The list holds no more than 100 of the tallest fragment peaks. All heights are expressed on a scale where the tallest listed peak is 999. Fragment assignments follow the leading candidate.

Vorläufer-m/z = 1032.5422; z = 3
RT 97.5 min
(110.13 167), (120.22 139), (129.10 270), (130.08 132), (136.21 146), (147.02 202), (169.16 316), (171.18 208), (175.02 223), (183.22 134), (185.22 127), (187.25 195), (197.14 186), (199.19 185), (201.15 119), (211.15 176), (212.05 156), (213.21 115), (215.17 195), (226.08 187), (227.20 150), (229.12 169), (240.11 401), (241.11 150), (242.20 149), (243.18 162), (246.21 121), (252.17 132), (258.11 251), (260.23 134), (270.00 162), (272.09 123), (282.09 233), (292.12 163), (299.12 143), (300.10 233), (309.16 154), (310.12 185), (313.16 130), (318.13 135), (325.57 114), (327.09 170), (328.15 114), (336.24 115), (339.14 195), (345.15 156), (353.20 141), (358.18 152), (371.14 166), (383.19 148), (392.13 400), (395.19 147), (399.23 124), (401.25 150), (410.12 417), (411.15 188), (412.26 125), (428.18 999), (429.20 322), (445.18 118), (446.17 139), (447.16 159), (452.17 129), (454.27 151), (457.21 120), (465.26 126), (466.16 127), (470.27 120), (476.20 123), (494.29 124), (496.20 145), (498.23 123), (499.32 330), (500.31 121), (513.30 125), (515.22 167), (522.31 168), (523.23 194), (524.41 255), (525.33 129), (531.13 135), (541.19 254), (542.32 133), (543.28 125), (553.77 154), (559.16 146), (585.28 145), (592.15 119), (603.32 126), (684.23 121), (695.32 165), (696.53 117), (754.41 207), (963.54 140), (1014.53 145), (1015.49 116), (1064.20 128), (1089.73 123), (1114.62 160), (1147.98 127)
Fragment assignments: 110.13 -> imm H, 120.22 -> imm F, 147.02 -> y1, 240.11 -> b2-H2O, 258.11 -> b2, 260.23 -> y2, 327.09 -> b3-H2O, 345.15 -> b3, 410.12 -> y4-H2O, 428.18 -> y4, 429.20 -> y4 isotope, 446.17 -> b4, 499.32 -> y5, 500.31 -> y5 isotope, 541.19 -> b5-H2O, 559.16 -> b5, 1064.20 -> y21++, 1114.62 -> y22++
Best hit: EQSTIPVITGGIGVC[Carbamidomethyl]HIFVDSSADIAPALK (fairly confident)
Formula: C137H223N35O44S; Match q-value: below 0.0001; Order taken from the database: E1-Q2, P6-I8, G10-I25, P27-A28

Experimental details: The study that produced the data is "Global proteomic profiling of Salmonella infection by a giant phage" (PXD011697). Species: Salmonella phage SPN3US. Recorded for this sample: material: cells; medium: M9CA medium with glucose. Proteins were digested with trypsin. Mass spectrometer: Orbitrap Fusion Lumos. MS2 resolution: low (0.5 m/z tolerance).